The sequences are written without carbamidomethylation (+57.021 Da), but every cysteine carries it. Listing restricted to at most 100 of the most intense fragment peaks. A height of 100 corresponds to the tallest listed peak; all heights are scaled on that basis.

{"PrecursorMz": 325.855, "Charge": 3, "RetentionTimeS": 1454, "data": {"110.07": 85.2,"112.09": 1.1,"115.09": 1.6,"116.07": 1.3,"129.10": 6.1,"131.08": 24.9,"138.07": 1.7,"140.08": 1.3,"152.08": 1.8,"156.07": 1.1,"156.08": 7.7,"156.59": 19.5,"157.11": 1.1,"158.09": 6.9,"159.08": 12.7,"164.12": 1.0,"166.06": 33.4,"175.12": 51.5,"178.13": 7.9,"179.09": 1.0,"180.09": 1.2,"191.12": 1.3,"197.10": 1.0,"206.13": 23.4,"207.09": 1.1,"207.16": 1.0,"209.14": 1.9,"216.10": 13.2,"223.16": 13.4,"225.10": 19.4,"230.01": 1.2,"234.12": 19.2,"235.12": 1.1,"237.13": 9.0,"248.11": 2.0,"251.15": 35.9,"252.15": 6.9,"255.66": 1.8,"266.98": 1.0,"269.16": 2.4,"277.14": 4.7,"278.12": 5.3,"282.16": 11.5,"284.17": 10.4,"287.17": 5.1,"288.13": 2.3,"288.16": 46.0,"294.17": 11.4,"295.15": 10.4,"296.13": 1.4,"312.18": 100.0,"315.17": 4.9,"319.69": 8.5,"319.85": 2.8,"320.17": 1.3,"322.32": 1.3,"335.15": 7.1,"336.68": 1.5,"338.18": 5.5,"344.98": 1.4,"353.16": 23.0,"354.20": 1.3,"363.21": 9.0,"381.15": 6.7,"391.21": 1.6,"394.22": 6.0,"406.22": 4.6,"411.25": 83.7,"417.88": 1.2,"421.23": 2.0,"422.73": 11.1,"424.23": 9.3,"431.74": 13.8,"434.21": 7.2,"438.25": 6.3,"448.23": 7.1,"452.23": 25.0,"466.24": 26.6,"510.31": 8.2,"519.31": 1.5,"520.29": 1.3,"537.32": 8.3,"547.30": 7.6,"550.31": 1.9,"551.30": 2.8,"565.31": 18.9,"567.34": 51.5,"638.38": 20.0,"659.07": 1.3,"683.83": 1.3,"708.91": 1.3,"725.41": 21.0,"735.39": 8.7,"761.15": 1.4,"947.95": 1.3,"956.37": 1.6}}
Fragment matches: 175.12 y1 | 312.18 y2 | 156.59 y2++ | 411.25 y3 | 206.13 y3++ | 510.31 y4 | 255.66 y4++ | 567.34 y5 | 284.17 y5++ | 638.38 y6 | 319.69 y6++ | 725.41 y7 | 363.21 y7++ | 431.74 y8++ | 288.16 y8+++ | 251.15 b2 | 338.18 b3 | 466.24 b5 | 565.31 b6 | 157.11 y1-H2O | 158.09 y1-NH3 | 294.17 y2-H2O | 295.15 y2-NH3 | 394.22 y3-NH3 | 550.31 y5-NH3 | 354.20 y7-H2O++ | 422.73 y8-H2O++ | 320.17 b3-H2O | 391.21 b4-H2O | 448.23 b5-H2O | 547.30 b6-H2O | 223.16 a2 | 438.25 a5 | 537.32 a6 | 319.85 parent-H2O+++ | 131.08 SA-CO internal | 159.08 SA internal | 197.10 HS-CO internal | 207.09 HS-H2O internal | 209.14 VH-CO internal | 216.10 SAG internal | 225.10 HS internal | 237.13 VH internal | 278.12 HSA-H2O internal | 296.13 HSA internal | 315.17 SAGV internal | 353.16 HSAG internal | 110.07 imm H | 112.09 imm R-NH3
Leading candidate: IHSAGVVHR
Probability: 0.99
PTMs: none; Formula: C42H70N16O11; Theoretical neutral mass: 974.5410 Da

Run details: The sample is from Homo sapiens. Note that fragmentation was by HCD.